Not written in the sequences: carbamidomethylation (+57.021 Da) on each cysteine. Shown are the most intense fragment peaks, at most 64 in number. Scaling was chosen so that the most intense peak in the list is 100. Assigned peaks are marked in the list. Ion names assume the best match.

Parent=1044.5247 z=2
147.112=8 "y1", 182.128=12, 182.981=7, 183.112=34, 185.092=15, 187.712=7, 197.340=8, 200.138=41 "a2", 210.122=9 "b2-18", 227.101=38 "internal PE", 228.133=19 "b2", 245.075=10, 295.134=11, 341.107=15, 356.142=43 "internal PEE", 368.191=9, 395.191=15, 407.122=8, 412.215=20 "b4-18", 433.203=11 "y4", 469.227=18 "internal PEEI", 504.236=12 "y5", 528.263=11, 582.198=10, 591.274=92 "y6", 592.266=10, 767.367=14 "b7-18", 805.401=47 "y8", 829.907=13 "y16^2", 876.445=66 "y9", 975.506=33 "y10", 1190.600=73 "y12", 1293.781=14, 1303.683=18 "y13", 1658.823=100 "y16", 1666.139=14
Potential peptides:
- QVTTPEEISQVATISANGDK	almost certain, 99%
Mods: none; Monoisotopic mass: 2087.0382 Da; Intensity explained: 76%; Bonds covered: 11 of 19; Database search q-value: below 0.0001; From protein: Heat shock protein 60 (MEDL_10529, A0A8S3QF81); Protein positions: 184-203

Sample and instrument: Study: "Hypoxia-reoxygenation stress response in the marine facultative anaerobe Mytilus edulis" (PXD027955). The sample analysed here came from Mytilus edulis. Experimental condition: material: digestive gland mitochondria; extract: phosphoprotein enrichment; treatment: normoxic control. Proteins were proteolysed with trypsin. Measurements were performed with Q Exactive as the instrument.